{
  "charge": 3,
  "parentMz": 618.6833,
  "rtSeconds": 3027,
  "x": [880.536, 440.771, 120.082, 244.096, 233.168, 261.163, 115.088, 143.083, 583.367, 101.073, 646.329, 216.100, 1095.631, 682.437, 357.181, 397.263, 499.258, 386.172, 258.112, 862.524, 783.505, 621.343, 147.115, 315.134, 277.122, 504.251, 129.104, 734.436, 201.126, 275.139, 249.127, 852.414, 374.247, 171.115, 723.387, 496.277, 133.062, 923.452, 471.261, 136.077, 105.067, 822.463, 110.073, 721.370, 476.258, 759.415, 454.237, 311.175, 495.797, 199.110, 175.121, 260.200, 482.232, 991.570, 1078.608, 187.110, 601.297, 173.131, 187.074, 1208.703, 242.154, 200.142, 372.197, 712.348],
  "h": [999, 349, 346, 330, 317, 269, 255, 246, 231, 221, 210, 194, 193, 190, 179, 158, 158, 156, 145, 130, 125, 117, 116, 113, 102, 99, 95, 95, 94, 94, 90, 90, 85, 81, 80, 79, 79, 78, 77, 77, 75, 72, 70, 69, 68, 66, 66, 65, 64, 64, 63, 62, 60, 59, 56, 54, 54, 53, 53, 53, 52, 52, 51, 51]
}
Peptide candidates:
- AADQLFISQPTVSVHIK, probability 99%
Modified residues: none
Monoisotopic mass: 1853.0047 Da
Measured neutral mass: 1853.028 Da
Fragment assignments:
Q immonium 101.073
H immonium 110.073
a2+ 115.088
F immonium 120.082
y1-H2O+ 129.104
b2+ 143.083
y1+ 147.115
int PT-CO 171.115
int IS-CO 173.131
int AD 187.074
int VS 187.110
int PT 199.110
int IS 201.126
int SQ 216.100
int LF-CO 233.168
int QL 242.154
int DQ 244.096
b3+ 258.112
y2+ 260.200
int LF 261.163
int ADQ 315.134
int DQL 357.181
int LFI 374.247
b4+ 386.172
y3+ 397.263
y8++ 440.771
a5+ 471.261
int FISQ 476.258
b5-NH3+ 482.232
y9-H2O++ 495.797
b5+ 499.258
int DQLF 504.251
y5+ 583.367
int PTVSVH 621.343
b6+ 646.329
y6+ 682.437
b7+ 759.415
y8-H2O+ 862.524
y8+ 880.536
y9-NH3+ 991.570
y10-NH3+ 1078.608
y10+ 1095.631

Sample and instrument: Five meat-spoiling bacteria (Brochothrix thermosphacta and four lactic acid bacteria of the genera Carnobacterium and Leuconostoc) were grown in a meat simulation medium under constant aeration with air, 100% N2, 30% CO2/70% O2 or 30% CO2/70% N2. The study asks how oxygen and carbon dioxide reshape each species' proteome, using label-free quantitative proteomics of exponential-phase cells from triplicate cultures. Sample conditions: material: bacterial cells; medium: meat simulation medium; time: exponential growth phase. Proteolysis: trypsin. Measured on Q Exactive HF-X (HCD).